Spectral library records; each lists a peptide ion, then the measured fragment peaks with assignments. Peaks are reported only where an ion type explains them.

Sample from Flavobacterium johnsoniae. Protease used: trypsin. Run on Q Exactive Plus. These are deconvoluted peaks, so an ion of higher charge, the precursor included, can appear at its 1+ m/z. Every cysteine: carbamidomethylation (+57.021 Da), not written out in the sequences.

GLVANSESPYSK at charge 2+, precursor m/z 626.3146
129.102 84 y(1)-H2O
136.076 49 immonium Y
143.118 57 a(2)
147.113 23 y(1)
171.113 74 b(2)
270.181 74 b(3)
285.156 36 internal VAN
494.261 45 y(4)
581.295 34 y(5)
797.370 38 y(7)
911.409 46 y(8)
982.445 100 y(9)
Reliability: 0.99

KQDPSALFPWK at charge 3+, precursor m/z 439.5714
215.626 7 y(3) 2+
256.144 14 internal PW-CO
269.635 9 b(5)-H2O 2+
284.140 40 internal PW
289.161 8 y(4) 2+
333.191 20 y(2)
372.186 18 b(3)
430.245 100 y(3)
538.261 31 b(5)-H2O
556.272 5 b(5)
559.303 5 y(4)-H2O
577.313 70 y(4)
610.287 10 b(6)-NH3
627.310 69 b(6)
690.400 13 y(5)
740.393 32 b(7)
761.440 6 y(6)
Reliability: 0.99

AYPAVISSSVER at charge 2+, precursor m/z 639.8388
102.055 11 immonium E
136.076 100 immonium Y
175.119 11 y(1)
207.112 17 a(2)
268.165 39 internal PAV
522.786 26 y(10) 2+
577.297 9 y(5)
664.324 49 y(6)
777.407 61 y(7)
876.477 32 y(8)
947.513 15 y(9)
Reliability: 0.99

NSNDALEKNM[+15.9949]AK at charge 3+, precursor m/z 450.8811
129.102 100 y(1)-H2O
130.086 37 y(1)-NH3
147.113 53 y(1)
174.086 31 a(2)
218.148 32 y(2)
304.165 37 y(5) 2+
368.682 36 y(6) 2+
425.229 85 y(7) 2+
479.227 87 y(4)
518.262 93 y(9) 2+
618.799 66 y(11) 2+
736.371 78 y(6)
Reliability: 0.99